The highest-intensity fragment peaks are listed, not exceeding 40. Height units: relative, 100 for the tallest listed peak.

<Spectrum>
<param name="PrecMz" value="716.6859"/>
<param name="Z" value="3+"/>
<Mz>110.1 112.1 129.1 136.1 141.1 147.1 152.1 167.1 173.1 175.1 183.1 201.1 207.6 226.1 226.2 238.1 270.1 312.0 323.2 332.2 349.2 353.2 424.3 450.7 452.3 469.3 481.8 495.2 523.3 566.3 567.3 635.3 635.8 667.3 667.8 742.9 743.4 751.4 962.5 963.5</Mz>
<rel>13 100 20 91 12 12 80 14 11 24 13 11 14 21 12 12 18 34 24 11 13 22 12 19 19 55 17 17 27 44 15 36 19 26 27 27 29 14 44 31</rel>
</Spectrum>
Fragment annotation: none
Assignment: unidentified
Measured neutral mass: 2147.036 Da

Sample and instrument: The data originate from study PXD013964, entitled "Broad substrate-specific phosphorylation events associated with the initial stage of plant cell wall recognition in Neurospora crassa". Taxonomy: Neurospora crassa. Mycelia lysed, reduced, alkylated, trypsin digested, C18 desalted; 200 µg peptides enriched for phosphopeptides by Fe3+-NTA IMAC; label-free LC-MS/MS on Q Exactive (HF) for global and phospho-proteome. Recorded for this sample: strain: FGSC 2489; genotype: wild type; medium: Vogel's salts, pre-grown on 2% sucrose; treatment: D-glucose; dose: 2 mM; time: 2 minute; extract: IMAC phosphopeptide enrichment. Fragment m/z values are accurate only to about 0.5.